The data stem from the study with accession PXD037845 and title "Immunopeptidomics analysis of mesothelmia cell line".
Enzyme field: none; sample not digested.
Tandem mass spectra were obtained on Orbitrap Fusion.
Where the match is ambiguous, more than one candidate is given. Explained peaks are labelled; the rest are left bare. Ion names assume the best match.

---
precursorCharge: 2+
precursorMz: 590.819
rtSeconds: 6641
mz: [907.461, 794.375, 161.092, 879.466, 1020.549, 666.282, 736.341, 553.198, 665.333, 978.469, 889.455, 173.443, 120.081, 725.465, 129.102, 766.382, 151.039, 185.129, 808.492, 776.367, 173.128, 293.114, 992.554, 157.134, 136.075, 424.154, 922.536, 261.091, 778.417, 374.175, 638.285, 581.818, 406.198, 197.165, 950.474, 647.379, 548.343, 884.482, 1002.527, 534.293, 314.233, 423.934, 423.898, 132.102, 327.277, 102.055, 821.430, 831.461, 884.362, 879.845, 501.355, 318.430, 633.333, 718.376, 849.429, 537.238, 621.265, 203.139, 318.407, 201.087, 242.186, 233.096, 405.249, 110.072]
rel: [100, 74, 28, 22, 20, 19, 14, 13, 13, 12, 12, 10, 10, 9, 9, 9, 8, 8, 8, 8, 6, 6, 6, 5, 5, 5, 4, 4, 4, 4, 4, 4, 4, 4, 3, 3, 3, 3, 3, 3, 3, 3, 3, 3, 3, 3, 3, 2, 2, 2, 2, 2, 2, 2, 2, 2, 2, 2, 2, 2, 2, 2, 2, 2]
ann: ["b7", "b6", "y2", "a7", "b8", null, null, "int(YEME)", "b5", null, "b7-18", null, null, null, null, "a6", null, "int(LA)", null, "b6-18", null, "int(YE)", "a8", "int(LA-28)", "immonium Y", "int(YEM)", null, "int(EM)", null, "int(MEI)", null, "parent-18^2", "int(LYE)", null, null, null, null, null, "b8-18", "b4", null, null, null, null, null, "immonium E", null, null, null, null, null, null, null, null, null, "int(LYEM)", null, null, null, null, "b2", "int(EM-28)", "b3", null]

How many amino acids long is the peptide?
The peptide is 10 residues long.

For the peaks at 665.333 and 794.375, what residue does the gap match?
The peaks are 129.042 apart, matching glutamate (E) with residue mass 129.043.

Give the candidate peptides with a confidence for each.
KLYEMEILAA
Chance of being right: 0.99

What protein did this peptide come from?
Protocadherin Fat 1 (FAT1, Q14517), residues 216 to 225.

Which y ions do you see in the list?
y2.